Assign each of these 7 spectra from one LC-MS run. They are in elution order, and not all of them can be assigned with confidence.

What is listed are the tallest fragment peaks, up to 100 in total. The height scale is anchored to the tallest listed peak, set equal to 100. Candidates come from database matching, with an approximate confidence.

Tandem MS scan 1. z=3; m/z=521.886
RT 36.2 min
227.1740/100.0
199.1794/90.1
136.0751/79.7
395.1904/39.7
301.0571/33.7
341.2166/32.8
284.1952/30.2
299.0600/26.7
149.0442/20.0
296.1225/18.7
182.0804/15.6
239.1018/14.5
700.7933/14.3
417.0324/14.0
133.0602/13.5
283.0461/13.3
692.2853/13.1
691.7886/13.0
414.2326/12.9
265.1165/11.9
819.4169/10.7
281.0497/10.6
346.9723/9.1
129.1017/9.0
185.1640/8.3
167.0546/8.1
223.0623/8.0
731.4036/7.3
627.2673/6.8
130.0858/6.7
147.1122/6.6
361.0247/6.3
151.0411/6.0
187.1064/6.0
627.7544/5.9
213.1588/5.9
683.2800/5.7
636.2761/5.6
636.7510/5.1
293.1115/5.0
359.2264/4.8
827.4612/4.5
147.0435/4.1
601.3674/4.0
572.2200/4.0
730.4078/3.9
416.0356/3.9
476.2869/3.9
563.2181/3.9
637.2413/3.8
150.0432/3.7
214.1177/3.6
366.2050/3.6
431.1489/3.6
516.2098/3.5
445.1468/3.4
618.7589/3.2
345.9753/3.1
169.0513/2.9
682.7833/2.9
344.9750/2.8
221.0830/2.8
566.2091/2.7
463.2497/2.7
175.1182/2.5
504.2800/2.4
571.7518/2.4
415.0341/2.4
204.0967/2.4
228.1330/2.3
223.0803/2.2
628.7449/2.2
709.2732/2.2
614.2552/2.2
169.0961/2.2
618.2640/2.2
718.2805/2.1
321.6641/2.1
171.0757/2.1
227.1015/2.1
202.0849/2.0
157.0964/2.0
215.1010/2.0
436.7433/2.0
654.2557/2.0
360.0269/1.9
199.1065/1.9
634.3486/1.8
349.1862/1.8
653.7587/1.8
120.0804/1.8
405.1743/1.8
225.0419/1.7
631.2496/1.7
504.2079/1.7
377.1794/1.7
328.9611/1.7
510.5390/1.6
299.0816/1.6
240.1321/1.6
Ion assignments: no assignments
Best match: no peptide assigned

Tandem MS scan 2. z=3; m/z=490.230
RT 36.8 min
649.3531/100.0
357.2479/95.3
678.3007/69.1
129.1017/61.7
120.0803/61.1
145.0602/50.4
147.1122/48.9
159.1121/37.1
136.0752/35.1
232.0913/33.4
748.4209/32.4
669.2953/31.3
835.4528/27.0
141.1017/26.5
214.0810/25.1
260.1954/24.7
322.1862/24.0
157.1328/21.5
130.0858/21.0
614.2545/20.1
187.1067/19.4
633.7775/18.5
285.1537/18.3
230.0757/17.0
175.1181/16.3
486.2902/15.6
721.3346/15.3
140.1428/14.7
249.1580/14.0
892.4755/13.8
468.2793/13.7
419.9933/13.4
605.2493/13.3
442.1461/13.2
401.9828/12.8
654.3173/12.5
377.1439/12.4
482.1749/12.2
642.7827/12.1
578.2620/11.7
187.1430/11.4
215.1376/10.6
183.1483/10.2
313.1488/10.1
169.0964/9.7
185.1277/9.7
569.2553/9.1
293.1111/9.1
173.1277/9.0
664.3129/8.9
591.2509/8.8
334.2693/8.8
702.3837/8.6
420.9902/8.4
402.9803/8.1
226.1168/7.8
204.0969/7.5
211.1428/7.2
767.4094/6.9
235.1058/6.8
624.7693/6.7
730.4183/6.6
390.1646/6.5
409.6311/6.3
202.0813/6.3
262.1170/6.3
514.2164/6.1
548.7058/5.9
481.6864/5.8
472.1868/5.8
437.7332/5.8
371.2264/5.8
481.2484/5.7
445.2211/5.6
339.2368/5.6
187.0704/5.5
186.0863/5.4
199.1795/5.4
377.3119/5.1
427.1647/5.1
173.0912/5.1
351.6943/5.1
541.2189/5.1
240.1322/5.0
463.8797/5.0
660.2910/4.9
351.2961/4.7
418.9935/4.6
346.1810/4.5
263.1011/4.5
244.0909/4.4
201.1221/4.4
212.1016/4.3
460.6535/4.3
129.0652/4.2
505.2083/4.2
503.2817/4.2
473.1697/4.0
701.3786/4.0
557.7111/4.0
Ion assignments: no assignments
Best match: none found

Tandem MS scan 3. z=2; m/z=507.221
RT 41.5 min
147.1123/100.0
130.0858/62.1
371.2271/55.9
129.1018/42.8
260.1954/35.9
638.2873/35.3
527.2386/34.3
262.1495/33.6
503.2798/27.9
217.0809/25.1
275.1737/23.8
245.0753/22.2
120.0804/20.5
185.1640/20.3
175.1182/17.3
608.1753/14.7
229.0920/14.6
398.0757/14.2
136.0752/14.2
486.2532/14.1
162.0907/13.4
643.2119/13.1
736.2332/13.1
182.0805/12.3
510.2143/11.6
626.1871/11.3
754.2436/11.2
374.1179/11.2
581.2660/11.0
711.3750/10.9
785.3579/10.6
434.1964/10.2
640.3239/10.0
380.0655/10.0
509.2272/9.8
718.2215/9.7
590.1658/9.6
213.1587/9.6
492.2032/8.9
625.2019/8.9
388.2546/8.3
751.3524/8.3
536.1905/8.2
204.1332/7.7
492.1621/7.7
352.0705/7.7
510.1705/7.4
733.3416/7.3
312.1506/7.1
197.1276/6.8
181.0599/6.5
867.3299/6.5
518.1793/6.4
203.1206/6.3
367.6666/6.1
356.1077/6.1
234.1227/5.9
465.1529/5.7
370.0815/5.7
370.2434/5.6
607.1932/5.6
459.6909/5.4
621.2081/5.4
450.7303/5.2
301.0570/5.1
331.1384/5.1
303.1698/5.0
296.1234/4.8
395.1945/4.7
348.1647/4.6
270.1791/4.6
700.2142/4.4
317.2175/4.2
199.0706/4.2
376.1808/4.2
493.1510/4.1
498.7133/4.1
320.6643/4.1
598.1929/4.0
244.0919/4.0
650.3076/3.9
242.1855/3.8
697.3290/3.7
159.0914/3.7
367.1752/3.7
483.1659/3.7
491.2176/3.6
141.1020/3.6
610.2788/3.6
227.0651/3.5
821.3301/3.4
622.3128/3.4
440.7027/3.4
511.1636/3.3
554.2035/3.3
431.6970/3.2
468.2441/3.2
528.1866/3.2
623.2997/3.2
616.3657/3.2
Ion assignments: y1-H2O (129.10), y1-NH3 (130.09), y1 (147.11), a2 (217.08), b2-H2O (227.07), y2-H2O (242.19), int. DQ (244.09), b2 (245.08), y2 (260.20), a3 (370.08), y3-H2O (370.24), y3-NH3 (371.23), y6-H2O²⁺ (376.18), b3-H2O (380.07), y3 (388.25), b3 (398.08), y7-H2O²⁺ (440.70), a4 (483.17), y4-NH3 (486.25), b4-H2O (493.15), y4 (503.28), b4 (511.16), a5 (598.19), b5-H2O (608.18), y5 (616.37), b5 (626.19), b6-H2O (736.23), y6-H2O (751.35), b6 (754.24), b7 (867.33)
Best match: DEEIDQLK plus an aluminium ion in place of three protons (+23.958 Da), site not determined
Confidence: 0.90
Other contenders: none

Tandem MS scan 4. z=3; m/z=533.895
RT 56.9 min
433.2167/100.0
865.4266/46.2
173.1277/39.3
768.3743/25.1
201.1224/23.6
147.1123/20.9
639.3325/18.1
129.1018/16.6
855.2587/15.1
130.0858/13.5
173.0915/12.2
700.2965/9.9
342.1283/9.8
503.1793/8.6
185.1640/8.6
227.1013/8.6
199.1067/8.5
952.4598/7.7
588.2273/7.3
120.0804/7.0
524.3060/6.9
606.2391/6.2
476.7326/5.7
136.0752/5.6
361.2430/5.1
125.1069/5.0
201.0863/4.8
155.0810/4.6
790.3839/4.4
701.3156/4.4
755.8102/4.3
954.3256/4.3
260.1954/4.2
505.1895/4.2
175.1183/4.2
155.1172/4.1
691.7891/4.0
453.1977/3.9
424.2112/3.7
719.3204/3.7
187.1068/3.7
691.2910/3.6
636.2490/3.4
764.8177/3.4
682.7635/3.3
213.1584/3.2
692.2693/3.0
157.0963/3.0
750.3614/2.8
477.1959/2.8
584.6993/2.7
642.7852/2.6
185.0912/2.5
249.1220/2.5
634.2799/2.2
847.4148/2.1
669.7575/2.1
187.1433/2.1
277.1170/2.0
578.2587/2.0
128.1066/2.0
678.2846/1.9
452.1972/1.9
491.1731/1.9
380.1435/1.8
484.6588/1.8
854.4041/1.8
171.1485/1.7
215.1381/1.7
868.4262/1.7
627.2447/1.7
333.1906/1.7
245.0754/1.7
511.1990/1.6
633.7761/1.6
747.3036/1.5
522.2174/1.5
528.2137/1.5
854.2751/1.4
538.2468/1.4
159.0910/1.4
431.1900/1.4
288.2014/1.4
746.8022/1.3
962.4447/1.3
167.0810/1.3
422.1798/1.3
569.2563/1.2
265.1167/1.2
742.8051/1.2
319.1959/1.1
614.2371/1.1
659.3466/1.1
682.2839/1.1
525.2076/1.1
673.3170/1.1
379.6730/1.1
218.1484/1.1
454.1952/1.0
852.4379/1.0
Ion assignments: y1-H2O (129.10), y1-NH3 (130.09), y1 (147.11), a2 (173.09), b2 (201.09), y2-NH3 (201.12), y2 (218.15), y3 (319.20), parent-NH3³⁺ (528.21), y10-H2O²⁺ (569.26), y10²⁺ (578.26), y11-H2O²⁺ (633.78), y11-NH3²⁺ (634.28), y11²⁺ (642.79), y12-H2O²⁺ (691.29), y12-NH3²⁺ (691.79), y12²⁺ (700.30), y13-H2O²⁺ (755.81), y13²⁺ (764.82), b7 (854.28)
Best match: AEDEEEINAELTAK with a potassium ion in place of a proton (+37.956 Da) (unlocalised)
Confidence: 0.90
Other contenders: none

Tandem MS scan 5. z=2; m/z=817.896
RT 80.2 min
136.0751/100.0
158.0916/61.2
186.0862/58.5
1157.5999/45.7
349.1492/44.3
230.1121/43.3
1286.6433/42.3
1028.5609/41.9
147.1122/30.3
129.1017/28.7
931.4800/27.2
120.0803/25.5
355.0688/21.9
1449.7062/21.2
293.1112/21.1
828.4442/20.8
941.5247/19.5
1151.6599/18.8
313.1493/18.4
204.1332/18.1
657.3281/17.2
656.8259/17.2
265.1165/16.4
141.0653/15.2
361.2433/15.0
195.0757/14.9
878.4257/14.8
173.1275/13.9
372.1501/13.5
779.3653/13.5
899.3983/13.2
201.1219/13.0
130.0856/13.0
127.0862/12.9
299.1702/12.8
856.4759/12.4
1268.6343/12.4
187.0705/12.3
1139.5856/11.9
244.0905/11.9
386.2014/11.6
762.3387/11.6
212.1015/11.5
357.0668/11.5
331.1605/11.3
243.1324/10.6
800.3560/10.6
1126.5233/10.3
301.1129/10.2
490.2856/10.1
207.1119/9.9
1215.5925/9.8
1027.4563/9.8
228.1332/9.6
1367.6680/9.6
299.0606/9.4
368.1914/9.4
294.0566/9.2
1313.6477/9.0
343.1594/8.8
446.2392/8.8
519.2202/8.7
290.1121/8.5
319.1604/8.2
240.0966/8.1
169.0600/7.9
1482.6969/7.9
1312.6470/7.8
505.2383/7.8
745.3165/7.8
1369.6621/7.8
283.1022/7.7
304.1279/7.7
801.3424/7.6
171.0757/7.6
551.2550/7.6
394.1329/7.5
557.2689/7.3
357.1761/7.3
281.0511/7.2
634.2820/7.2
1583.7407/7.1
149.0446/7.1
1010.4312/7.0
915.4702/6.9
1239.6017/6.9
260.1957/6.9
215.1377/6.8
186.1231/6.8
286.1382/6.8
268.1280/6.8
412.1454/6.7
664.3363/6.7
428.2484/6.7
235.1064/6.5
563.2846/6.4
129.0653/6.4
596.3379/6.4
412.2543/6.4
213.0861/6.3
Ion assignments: y1-H2O (129.10), y1-NH3 (130.09), imm. Y (136.08), y1 (147.11), a2 (158.09), b2-NH3 (169.06), b2 (186.09), y2 (260.20), b3 (349.15), y3 (361.24), y4 (490.29), y7 (828.44), y8 (941.52), y9 (1028.56), y10-H2O (1139.59), y10 (1157.60), y11-H2O (1268.63), y11 (1286.64), y12 (1449.71)
Best match: NAYEESLD[-18.0106]QLETLK
Confidence: 0.85
Other contenders: none
Share of listed intensity explained: 40%; Bonds covered: 10 of 13

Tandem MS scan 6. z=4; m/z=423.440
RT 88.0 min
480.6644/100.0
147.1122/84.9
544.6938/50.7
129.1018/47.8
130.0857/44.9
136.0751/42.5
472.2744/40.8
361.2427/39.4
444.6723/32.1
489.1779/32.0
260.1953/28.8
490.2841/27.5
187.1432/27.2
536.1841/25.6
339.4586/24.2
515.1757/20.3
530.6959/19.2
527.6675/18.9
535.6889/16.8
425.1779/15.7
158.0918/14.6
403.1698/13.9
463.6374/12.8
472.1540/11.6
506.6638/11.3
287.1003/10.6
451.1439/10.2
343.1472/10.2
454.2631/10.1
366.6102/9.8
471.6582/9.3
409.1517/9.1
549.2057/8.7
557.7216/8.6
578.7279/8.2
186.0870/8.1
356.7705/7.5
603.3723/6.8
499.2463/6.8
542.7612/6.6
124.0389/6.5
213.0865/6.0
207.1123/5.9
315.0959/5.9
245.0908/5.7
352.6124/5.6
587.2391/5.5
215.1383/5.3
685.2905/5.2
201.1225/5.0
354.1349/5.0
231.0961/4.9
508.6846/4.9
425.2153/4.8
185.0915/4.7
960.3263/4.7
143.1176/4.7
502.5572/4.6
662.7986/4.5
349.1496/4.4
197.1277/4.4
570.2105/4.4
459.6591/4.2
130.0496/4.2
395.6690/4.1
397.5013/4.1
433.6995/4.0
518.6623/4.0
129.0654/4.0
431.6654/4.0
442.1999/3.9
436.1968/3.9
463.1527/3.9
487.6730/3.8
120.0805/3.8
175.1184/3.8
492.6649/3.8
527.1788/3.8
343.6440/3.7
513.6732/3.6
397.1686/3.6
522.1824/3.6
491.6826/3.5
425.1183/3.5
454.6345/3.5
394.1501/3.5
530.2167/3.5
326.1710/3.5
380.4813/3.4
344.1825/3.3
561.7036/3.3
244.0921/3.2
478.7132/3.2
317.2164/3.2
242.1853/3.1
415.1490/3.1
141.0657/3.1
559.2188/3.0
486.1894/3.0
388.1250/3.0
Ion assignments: no assignments
Best match: no reliable match

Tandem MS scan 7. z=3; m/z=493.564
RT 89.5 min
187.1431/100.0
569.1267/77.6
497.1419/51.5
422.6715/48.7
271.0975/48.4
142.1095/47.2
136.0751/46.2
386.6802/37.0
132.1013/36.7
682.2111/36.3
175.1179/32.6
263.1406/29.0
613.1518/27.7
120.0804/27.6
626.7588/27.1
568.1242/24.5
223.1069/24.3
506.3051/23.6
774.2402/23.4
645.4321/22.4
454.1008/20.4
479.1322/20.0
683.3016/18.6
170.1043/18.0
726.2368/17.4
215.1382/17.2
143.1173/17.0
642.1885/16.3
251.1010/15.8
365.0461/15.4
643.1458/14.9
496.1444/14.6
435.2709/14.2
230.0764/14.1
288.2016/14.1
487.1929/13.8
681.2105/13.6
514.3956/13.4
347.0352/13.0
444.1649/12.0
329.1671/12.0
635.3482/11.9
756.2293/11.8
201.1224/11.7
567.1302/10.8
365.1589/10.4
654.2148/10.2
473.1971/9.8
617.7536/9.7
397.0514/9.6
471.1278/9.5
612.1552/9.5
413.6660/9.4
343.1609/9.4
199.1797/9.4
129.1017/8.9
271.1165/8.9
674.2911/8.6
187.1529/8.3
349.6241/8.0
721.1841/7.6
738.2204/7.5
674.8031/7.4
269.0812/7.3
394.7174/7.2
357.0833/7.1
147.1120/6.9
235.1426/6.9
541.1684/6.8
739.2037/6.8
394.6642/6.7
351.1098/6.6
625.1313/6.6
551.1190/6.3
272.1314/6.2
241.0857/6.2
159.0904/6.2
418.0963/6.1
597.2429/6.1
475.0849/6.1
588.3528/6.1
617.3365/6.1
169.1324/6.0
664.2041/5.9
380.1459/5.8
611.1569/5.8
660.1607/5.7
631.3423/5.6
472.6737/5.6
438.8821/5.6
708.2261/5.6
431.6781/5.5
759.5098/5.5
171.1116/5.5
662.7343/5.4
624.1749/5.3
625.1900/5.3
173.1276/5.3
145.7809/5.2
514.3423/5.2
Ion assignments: imm. F (120.08), imm. Y (136.08), y1 (175.12), a2 (199.18), y2 (288.20), y6²⁺ (394.66), y3 (435.27), y4 (506.31), y5-H2O (617.34), y10-H2O²⁺ (617.75), y10²⁺ (626.76), y5 (635.35), y11-H2O²⁺ (674.29), y11²⁺ (683.30)
Best match: LLSYVDDEAFIR and a calcium ion in place of two protons (+37.947 Da), position not fixed by the fragments
Confidence: 0.75
Other contenders: none

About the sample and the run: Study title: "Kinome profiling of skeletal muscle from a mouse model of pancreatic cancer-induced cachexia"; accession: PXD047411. Organism of origin: Mus musculus. The sample: strain: C57BL/6J; material: quadriceps muscle; extract: multiplexed kinase inhibitor bead enrichment. The sample was digested using trypsin. These are HCD spectra acquired on Q Exactive HF.